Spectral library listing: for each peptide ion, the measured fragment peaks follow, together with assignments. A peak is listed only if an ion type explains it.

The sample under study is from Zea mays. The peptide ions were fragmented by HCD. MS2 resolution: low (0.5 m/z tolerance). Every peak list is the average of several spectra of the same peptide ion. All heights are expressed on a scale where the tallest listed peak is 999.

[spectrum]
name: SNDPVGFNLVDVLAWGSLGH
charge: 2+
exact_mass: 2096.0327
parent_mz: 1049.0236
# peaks
156.07 : 533 [y1]; 185.14 : 140 [b2-NH3];
195.18 : 142 [y2-H2O]; 202.12 : 190 [b2];
213.14 : 764 [y2]; 300.13 : 153 [b3-NH3];
317.20 : 469 [b3]; 326.22 : 269 [y3];
397.24 : 195 [b4-NH3]; 413.29 : 257 [y4];
414.22 : 351 [b4]; 452.38 : 178 [y5-H2O];
470.32 : 999 [y5]; 471.26 : 223 [y5 13C];
513.32 : 159 [b5]; 570.36 : 164 [b6];
656.43 : 833 [y6]; 657.39 : 320 [y6 13C];
709.42 : 157 [y7-H2O]; 717.45 : 288 [b7];
718.48 : 151 [b7 13C]; 727.45 : 881 [y7];
728.48 : 358 [y7 13C]; 831.53 : 144 [b8];
840.56 : 527 [y8]; 841.61 : 242 [y8 13C];
891.21 : 292 [y17 2+]; 939.60 : 288 [y9];
940.59 : 153 [y9 13C]; 944.60 : 145 [b9];
1153.69 : 528 [y11]; 1154.68 : 325 [y11 13C];
1266.74 : 235 [y12]; 1267.75 : 170 [y12 13C];
1380.86 : 368 [y13]; 1381.84 : 280 [y13 13C];
1527.90 : 153 [y14]; 1584.91 : 284 [y15];
1585.92 : 284 [y15 13C]
Estimated confidence: 99%

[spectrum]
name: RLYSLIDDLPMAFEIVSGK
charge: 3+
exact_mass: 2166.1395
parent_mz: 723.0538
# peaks
204.22 : 43 [y2]; 291.26 : 134 [y3];
390.30 : 104 [y4]; 433.34 : 24 [b3];
503.41 : 67 [y5]; 504.44 : 19 [y5 13C];
520.32 : 44 [b4]; 539.99 : 176 [y10 2+];
605.47 : 49 [a5]; 632.50 : 59 [y6];
633.48 : 318 [b5]; 634.46 : 72 [b5 13C];
746.55 : 75 [b6]; 747.55 : 29 [b6 13C];
779.57 : 130 [y7]; 780.55 : 45 [y7 13C];
850.56 : 222 [y8]; 851.57 : 81 [y8 13C];
861.57 : 101 [b7]; 862.57 : 36 [b7 13C];
958.54 : 34 [b8-H2O]; 959.57 : 45 [b8-NH3];
960.64 : 23 [b8-NH3 13C]; 976.60 : 999 [b8];
977.58 : 417 [b8 13C]; 981.61 : 128 [y9];
1078.60 : 353 [y10]; 1079.64 : 154 [y10 13C];
1089.65 : 284 [b9]; 1090.65 : 147 [b9 13C]
Estimated confidence: 99%